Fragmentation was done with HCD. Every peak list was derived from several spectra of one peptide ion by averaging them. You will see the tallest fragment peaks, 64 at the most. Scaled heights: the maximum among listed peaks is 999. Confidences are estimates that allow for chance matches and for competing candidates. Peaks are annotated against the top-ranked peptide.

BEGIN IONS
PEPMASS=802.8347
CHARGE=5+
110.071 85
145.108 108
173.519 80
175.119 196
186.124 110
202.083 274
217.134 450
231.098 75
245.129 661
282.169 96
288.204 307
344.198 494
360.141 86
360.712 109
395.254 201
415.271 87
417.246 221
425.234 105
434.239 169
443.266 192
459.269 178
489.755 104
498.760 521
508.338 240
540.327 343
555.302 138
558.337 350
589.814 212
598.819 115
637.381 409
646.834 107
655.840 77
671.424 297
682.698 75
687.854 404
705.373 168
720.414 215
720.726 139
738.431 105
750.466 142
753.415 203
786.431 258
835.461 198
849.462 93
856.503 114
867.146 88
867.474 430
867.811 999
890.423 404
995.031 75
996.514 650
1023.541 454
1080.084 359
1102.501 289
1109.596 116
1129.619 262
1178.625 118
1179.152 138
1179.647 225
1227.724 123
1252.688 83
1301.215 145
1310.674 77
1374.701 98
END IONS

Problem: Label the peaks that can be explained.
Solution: y1+ +R 175.119; y2+ +L 288.204; y3+ +E 417.246; y8+ 890.423; y10+ +PD 1102.501; y11+ +K(+144.10) 1374.701; y11++ 687.854; y15++ 995.031; y16++ +G 1023.541; y16+++ 682.698; y17++ +L 1080.084; y18++ +V 1129.619; y18+++ 753.415; y19++ +V 1179.152; y19+++ 786.431; y20++ +F 1252.688; y20+++ 835.461; y21++ +P 1301.215; y21+++ 867.811; b1+ +(+144.10)-H 282.169; b2+ +L 395.254; b3+ +L 508.338; b4+ +E 637.381; b5+ +T 738.431; b6+ +E 867.474; b6++ 434.239; b7+ +E 996.514; b7++ 498.760; b8+ +L 1109.596; b8++ 555.302; b9++ +S 598.819; b10+ +N 1310.674; b10++ 655.840; b11++ +V 705.373; b5-H2O++ 360.712; b6-H2O+ 849.462; b6-H2O++ 425.234; b7-H2O++ 489.755; b9-H2O+ 1178.625; b9-H2O++ 589.814; b10-H2O++ 646.834; int SN 202.083; int PF-CO 217.134; int ET 231.098; int PF 245.129; int VPF 344.198; int ETE 360.141; int VPFV 443.266; Imm-H 110.071; intact tag 145.108; y19++ iso1 1179.647

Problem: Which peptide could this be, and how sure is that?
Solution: (+144.10)-HLLETEELSNVPFVVLGNK(+144.10)IDK(+144.10)PDAASEDELR (confidence 99%)

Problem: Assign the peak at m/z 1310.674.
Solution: The peak at m/z 1310.674 comes from b10+, that is, the first 10 residues (HLLETEELSN), charge 1+.